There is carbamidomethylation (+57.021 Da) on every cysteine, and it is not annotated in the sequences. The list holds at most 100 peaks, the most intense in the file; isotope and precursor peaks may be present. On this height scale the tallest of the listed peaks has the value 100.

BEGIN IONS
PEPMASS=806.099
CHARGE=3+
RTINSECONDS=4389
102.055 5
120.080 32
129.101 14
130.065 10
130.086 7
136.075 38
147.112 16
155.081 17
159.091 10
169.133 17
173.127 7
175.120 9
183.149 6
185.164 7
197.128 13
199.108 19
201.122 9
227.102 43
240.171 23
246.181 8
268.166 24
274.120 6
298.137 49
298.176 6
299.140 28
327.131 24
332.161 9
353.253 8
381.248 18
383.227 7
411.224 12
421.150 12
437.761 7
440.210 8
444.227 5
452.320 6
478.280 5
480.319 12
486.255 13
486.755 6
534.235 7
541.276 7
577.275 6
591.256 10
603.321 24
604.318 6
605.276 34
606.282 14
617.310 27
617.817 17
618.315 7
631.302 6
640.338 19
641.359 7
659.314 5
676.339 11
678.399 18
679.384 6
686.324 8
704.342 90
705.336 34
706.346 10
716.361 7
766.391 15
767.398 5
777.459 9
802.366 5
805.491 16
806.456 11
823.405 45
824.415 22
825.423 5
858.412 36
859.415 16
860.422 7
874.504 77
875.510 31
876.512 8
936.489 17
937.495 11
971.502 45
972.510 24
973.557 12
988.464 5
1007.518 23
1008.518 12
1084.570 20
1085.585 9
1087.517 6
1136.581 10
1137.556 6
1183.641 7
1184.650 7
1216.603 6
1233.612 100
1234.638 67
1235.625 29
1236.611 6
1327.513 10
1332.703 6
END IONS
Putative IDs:
  W[Oxidation]AM[Oxidation]LAVPGILVPEALGYGNWVK (moderate)
Fragment ions:
mz,ion
147.112,y1
246.181,y2
603.321,y5
766.391,y6
823.405,y7
936.489,y8
1007.518,y9
1136.581,y10
1233.612,y11
617.310,y11(2+)
1332.703,y12
274.120,b2
421.150,b3
534.235,b4
605.276,b5
704.342,b6
858.412,b8
971.502,b9
1084.570,b10
1183.641,b11
129.101,y1-18
130.086,y1-17
1216.603,y11-17
541.276,b5-64
640.338,b6-64
686.324,b6-18
577.275,a5
155.081,internal PG
169.133,internal VP-28
197.128,internal VP
199.108,internal PE-28
227.102,internal PE
268.166,internal AVP
298.137,internal PEA
332.161,internal AM[Oxidation]L
381.248,internal LAVP
411.224,internal PEAL
631.302,internal PEALGY
102.055,imm(E)
136.075,imm(Y)
159.091,imm(W)
606.282,b5 13C
617.817,y11(2+) 13C
618.315,y11(2+) 13C2
767.398,y6 13C
824.415,y7 13C
825.423,y7 13C2
859.415,b8 13C
860.422,b8 13C2
937.495,y8 13C
972.510,b9 13C
1008.518,y9 13C
1184.650,b11 13C

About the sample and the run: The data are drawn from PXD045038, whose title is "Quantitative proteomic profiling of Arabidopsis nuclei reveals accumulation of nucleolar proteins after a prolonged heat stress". The sample derives from Arabidopsis thaliana. Recorded for this sample: strain: Col-0; material: seedling nuclei; time: 15-day-old seedlings; medium: MS medium with 1% sucrose; extract: nuclear protein extract. For digestion, trypsin was used. The instrument in this experiment was Q Exactive Plus.